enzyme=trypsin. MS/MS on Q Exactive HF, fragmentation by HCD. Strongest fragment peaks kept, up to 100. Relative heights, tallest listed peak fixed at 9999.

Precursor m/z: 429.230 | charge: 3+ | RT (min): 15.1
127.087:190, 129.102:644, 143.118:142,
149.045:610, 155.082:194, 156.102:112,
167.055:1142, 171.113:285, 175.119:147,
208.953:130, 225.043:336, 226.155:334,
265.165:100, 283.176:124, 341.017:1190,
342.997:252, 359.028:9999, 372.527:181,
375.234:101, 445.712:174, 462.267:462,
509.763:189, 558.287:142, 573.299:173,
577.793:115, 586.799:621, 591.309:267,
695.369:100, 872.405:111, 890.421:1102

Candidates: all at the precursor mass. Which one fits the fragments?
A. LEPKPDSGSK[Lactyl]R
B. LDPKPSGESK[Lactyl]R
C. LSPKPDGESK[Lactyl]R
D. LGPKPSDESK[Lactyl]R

Option D. Totals of matched b and y ions: 5 for A, 6 for B, 6 for C and 11 for D.

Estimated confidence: 90%
Fragment annotation: 143.118 a2, 171.113 b2, 175.119 y1, 283.176 GPK internal, 372.527 y9^3, 375.234 y2, 445.712 y7^2, 462.267 y3, 509.763 y8^2, 558.287 y9^2, 573.299 y4-H2O, 577.793 y10-H2O^2, 586.799 y10^2, 591.309 y4, 695.369 b7, 872.405 y7-H2O, 890.421 y7